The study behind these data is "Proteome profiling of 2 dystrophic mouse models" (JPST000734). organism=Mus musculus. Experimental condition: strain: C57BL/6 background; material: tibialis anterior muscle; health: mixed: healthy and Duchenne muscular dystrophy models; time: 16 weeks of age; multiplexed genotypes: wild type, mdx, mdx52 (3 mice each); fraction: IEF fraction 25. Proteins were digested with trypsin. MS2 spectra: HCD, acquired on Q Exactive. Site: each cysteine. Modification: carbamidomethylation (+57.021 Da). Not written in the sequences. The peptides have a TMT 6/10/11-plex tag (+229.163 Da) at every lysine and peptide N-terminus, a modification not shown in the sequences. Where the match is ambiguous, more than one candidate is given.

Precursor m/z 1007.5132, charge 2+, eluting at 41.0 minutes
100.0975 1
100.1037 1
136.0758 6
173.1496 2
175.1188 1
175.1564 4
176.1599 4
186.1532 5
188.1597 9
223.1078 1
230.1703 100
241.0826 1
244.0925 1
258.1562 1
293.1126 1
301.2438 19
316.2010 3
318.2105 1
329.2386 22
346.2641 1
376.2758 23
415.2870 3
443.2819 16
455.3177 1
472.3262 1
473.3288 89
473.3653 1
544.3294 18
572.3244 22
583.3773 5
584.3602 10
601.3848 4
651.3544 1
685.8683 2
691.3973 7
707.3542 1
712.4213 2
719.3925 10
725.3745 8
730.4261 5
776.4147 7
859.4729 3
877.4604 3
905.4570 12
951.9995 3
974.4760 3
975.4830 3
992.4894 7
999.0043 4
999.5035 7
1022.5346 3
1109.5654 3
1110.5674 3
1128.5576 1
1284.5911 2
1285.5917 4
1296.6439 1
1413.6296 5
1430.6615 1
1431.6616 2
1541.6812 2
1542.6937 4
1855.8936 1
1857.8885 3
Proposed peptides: {"VNEFGESYEEQPK": "secure"}
Theoretical neutral mass: 2013.0097 Da; Error: +1.1 ppm; Matched intensity: 85%; Cleavages seen: 12 of 12; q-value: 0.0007; From protein: Lipid scramblase CLPTM1L (Clptm1l, Q8BXA5); Position in protein: 521-533; Species: Mus musculus; Measured neutral mass: 2013.012 Da
Explained peaks: 136.0758 is imm. Y; 230.1703 is cleaved tag; 244.0925 is int(NE); 293.1126 is int(YE); 301.2438 is a1; 329.2386 is b1; 376.2758 is y1; 415.2870 is a2; 443.2819 is b2; 455.3177 is y2-H2O; 473.3288 is y2; 544.3294 is a3; 572.3244 is b3; 583.3773 is y3-H2O; 584.3602 is y3-NH3; 601.3848 is y3; 691.3973 is a4; 712.4213 is y4-H2O; 719.3925 is b4; 730.4261 is y4; 776.4147 is b5; 859.4729 is y5; 877.4604 is a6; 905.4570 is b6; 974.4760 is b7-H2O; 975.4830 is b7-H2O M+1; 992.4894 is b7; 999.0043 is precursor-NH3^2; 999.5035 is precursor-NH3^2 M+1; 1022.5346 is y6; 1109.5654 is y7; 1110.5674 is y7 M+1; 1284.5911 is b9; 1413.6296 is b10